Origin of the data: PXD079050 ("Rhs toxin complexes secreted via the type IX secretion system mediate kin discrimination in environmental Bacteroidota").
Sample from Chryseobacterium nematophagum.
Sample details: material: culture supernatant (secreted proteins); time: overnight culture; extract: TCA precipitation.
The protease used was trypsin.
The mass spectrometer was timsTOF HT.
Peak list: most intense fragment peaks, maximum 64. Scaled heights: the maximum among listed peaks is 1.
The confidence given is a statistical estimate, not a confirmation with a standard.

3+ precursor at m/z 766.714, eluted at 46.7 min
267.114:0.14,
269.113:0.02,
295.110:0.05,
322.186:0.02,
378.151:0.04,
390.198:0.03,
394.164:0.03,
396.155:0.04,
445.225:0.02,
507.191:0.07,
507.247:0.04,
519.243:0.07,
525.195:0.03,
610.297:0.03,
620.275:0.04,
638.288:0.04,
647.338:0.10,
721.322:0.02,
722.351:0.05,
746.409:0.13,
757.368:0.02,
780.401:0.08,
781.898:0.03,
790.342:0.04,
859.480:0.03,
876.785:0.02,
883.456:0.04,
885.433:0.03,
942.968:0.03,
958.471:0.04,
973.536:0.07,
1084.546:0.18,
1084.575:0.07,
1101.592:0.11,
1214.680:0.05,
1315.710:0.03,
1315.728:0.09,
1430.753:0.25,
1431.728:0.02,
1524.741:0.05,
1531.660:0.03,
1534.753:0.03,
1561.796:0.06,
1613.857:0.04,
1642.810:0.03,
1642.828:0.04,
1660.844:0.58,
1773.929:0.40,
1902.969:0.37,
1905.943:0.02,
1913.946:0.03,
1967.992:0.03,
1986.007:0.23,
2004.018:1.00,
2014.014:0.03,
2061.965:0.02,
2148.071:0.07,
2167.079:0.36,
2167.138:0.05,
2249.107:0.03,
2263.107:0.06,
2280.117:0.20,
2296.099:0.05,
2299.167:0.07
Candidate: MYTELTEDTLQNIVKENEK [99%]
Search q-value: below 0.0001
Species: Chryseobacterium nematophagum
Stretches of unproven order: N12-I13, N17-K19
What each peak is:
267.114:0.14 [a(2)+],
269.113:0.02 [n/a],
295.110:0.05 [b(2)+],
322.186:0.02 [n/a],
378.151:0.04 [b(3)-H2O+],
390.198:0.03 [y(3)+],
394.164:0.03 [int. YTE],
396.155:0.04 [b(3)+],
445.225:0.02 [n/a],
507.191:0.07 [b(4)-H2O+],
507.247:0.04 [int. YTEL],
519.243:0.07 [y(4)+],
525.195:0.03 [n/a],
610.297:0.03 [n/a],
620.275:0.04 [b(5)-H2O+],
638.288:0.04 [b(5)+],
647.338:0.10 [y(5)+],
721.322:0.02 [b(6)-H2O+],
722.351:0.05 [n/a],
746.409:0.13 [y(6)+],
757.368:0.02 [n/a],
780.401:0.08 [y(13)++],
781.898:0.03 [n/a],
790.342:0.04 [n/a],
859.480:0.03 [n/a],
876.785:0.02 [n/a],
883.456:0.04 [n/a],
885.433:0.03 [n/a],
942.968:0.03 [n/a],
958.471:0.04 [n/a],
973.536:0.07 [y(8)+],
1084.546:0.18 [n/a],
1084.575:0.07 [y(9)-NH3+],
1101.592:0.11 [y(9)+],
1214.680:0.05 [y(10)+],
1315.710:0.03 [n/a],
1315.728:0.09 [y(11)+],
1430.753:0.25 [y(12)+],
1431.728:0.02 [n/a],
1524.741:0.05 [n/a],
1531.660:0.03 [n/a],
1534.753:0.03 [n/a],
1561.796:0.06 [n/a],
1613.857:0.04 [n/a],
1642.810:0.03 [n/a],
1642.828:0.04 [y(14)-H2O+],
1660.844:0.58 [y(14)+],
1773.929:0.40 [y(15)+],
1902.969:0.37 [y(16)+],
1905.943:0.02 [n/a],
1913.946:0.03 [n/a],
1967.992:0.03 [n/a],
1986.007:0.23 [y(17)-H2O+],
2004.018:1.00 [y(17)+],
2014.014:0.03 [n/a],
2061.965:0.02 [n/a],
2148.071:0.07 [n/a],
2167.079:0.36 [y(18)+],
2167.138:0.05 [n/a],
2249.107:0.03 [n/a],
2263.107:0.06 [n/a],
2280.117:0.20 [n/a],
2296.099:0.05 [n/a],
2299.167:0.07 [n/a]